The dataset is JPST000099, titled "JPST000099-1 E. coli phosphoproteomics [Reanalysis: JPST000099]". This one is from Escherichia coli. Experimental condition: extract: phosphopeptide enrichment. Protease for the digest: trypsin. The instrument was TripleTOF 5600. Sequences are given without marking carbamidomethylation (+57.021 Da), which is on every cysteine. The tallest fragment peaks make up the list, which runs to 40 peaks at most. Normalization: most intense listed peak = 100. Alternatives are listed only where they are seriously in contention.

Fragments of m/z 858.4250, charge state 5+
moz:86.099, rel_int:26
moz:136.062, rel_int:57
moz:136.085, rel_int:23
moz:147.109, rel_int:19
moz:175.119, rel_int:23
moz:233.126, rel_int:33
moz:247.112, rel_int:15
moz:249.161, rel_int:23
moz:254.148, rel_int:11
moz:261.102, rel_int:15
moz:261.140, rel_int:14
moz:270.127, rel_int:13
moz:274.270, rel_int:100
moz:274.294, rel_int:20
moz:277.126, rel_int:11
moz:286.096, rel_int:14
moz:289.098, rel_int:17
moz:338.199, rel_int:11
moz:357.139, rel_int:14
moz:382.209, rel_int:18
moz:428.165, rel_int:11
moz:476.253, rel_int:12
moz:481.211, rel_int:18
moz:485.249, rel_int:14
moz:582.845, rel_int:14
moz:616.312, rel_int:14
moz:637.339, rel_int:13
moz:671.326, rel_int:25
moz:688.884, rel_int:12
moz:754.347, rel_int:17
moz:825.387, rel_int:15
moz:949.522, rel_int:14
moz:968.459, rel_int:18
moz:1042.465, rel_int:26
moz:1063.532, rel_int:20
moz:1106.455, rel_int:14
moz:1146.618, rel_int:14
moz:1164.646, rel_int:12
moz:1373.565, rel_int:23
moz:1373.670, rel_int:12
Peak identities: {"86.099": "Imm-L/I", "175.119": "y1", "289.098": "internal AGC", "476.253": "internal ALQY", "485.249": "y3", "637.339": "b5", "671.326": "y5", "688.884": "b13(2+)", "949.522": "b9", "1063.532": "b10", "1106.455": "y9", "1146.618": "b11-H2O"}
Peptide call: KLEEHGALANTIVVVATASESAALQYLAPYAGCAM(+15.99)GEYFR
P(correct): 60%